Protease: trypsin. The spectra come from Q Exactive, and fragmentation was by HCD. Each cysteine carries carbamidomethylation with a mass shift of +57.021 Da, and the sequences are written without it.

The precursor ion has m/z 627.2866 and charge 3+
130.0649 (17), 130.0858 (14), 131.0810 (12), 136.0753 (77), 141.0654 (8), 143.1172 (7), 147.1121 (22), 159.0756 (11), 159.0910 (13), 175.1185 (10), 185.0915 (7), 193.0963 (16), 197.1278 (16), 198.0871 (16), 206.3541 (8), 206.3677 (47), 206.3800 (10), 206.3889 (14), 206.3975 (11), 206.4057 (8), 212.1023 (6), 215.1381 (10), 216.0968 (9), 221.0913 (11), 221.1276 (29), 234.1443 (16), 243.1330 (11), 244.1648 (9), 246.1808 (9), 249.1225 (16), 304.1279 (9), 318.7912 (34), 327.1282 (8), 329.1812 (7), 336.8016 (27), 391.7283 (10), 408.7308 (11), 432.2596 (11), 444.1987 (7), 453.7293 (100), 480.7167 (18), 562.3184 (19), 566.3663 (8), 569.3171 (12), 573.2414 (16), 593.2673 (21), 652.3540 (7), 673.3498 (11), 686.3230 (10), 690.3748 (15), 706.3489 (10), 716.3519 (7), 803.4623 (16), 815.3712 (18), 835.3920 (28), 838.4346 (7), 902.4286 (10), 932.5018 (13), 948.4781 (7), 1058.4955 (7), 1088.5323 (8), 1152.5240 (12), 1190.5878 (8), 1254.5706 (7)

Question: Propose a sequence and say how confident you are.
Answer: ASGYTFTSYWM[Oxidation]HWVK
Posterior probability: 99%

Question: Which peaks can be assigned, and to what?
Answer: immonium Y (136.0753), y1+ (147.1121), b3-H2O+ (198.0871), y1-NH3+ (130.0858), immonium W (159.0910), y4+ (569.3171), a2+ (131.0810), y8+ (1152.5240), y3+ (432.2596), b2+ (159.0756), y6+ (902.4286), b3+ (216.0968), y2+ (246.1808), y8-CH4SO+ (1088.5323), b2-H2O+ (141.0654), y5-CH4SO+ (652.3540), y5+ (716.3519), y6-CH4SO+ (838.4346)